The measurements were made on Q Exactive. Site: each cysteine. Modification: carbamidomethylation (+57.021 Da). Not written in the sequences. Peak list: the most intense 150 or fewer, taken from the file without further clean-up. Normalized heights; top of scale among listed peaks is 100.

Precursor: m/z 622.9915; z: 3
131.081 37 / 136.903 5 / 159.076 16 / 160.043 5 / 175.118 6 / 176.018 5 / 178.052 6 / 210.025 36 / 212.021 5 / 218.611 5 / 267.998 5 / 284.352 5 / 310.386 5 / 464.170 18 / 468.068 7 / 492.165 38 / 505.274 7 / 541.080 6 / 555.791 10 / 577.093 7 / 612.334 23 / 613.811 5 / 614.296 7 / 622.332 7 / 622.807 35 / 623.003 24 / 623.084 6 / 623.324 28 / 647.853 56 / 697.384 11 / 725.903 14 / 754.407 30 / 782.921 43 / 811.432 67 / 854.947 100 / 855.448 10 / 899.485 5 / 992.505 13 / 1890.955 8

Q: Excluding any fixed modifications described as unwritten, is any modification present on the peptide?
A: No modification to report.

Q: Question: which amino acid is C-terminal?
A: Arginine [R].

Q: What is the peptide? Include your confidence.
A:
1. SASGGGGVALTPLRCPGGPR, high

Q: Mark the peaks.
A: 131.081 [a2], 159.076 [b2], 175.118 [y1], 505.274 [y9++], 555.791 [y10++], 612.334 [y11++], 647.853 [y12++], 697.384 [y13++], 725.903 [y14++], 754.407 [y15++], 782.921 [y16++], 811.432 [y17++], 854.947 [y18++], 855.448 [y18++ isotope], 992.505 [y9-NH3]

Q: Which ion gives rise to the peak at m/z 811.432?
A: m/z 811.432 = y17++; the last 17 residues (GGGGVALTPLRCPGGPR), charge 2+.

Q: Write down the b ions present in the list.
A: b2.